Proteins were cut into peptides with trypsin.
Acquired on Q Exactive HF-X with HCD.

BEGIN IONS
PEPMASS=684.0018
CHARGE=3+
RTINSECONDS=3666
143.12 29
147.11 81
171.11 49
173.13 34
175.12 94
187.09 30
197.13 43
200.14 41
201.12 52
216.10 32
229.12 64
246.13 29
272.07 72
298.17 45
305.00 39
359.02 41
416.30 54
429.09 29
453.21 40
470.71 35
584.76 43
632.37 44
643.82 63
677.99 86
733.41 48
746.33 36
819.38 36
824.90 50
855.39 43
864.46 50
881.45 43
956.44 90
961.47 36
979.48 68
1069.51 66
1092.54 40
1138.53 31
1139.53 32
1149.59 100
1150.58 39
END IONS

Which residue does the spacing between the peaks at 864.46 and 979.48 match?
That is a gap of 115.02, so it matches aspartate (D) (residue mass 115.03).

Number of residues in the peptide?
17 amino acid residues.

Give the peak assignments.
143.12 int. GL-CO
171.11 int. GL
175.12 y1
200.14 y3-NH3(2+)
201.12 int. LD-CO
216.10 int. TN
229.12 int. LD
272.07 b2-NH3
416.30 y3
470.71 b8-H2O(2+)
584.76 b10-H2O(2+)
632.37 y5
643.82 y11(2+)
677.99 prec-H2O(3+)
733.41 y6
746.33 b6-H2O
824.90 y14(2+)
864.46 y7
881.45 y15(2+)
961.47 y16(2+)
979.48 y8
1149.59 y10

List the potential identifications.
QC(+57.02)LTNFHGLDMTTDKLR [99%]